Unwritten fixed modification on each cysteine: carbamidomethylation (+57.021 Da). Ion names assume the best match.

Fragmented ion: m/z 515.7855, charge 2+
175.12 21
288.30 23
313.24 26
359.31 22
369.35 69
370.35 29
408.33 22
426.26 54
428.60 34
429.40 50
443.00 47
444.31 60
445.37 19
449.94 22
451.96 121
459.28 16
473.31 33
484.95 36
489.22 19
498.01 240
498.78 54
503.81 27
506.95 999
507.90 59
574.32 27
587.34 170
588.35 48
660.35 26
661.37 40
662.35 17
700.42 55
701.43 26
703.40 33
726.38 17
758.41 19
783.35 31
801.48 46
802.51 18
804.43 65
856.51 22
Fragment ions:
ion	m/z
y1	175.12
y2	288.30
y3	359.31
y4	473.31
y5	587.34
y6	700.42
y7	801.48
y8++	451.96
b5	444.31
b9	856.51
b4-H2O	313.24
b5-H2O	426.26
b8-NH3	726.38
p-H2O++	506.95
b5 isotope	445.37
y5 isotope	588.35
y6 isotope	701.43
y7 isotope	802.51
Interpretation: GATTLNNALR
Probability correct: 0.99
PTMs: none
Theoretical neutral mass: 1029.5567 Da
Protein match: Inactive hydroxysteroid dehydrogenase-like protein 1 (CGI_10001310, K1PEM6)
Location: 375-384
Organism: Magallana gigas
Order not fixed by the main ion series: G1-A2

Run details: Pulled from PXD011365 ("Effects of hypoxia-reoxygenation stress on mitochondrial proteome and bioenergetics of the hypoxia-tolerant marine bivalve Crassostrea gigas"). organism=Magallana gigas. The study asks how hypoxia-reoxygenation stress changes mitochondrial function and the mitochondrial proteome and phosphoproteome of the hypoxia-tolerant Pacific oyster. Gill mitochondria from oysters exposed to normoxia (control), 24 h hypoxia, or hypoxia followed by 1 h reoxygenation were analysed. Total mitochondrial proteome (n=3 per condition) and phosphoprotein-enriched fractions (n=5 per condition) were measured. Recorded for this sample: material: gill mitochondria; extract: phosphoprotein-enriched mitochondrial proteins. Digestion was done with trypsin. Fragment tolerance: 0.5 m/z.